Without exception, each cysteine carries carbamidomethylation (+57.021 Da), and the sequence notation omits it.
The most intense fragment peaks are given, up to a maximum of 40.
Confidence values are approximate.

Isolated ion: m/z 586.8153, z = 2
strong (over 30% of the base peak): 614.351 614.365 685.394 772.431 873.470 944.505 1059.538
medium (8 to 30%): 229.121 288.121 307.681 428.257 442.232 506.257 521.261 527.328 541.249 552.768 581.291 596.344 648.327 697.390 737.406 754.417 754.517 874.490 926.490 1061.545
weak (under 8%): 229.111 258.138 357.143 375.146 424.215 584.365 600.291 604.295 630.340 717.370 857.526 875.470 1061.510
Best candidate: IDATSASVLAS[Dehydrated]R
Confidence: 85%
PTMs: dehydration on S11
Theoretical neutral mass: 1171.6197 Da
Explained intensity: 64%
Bond coverage: 8 of 11
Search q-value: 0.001
From protein: Protein disulfide-isomerase A4 (PDIA4, P13667)
Organism: Homo sapiens
Precursor neutral mass: 1171.616 Da
Residues whose order the peaks leave open: L9-R12
Fragment matches:
772.43: y8
873.47: y9
944.51: y10
685.39: y7
1059.54: y11
614.37: y6
527.33: y5
754.42: y8-H2O
428.26: y4
229.12: b2
307.68: y6^2
541.25: b6-H2O
521.26: y11-H2O^2
596.34: y6-H2O
926.49: y10-H2O
375.15: internal-DATS

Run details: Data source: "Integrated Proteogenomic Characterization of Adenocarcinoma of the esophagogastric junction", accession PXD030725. The analysed material came from Homo sapiens. Recorded for this sample: material: esophagogastric junction tissue. Protease for the digest: trypsin. Run on autoflex.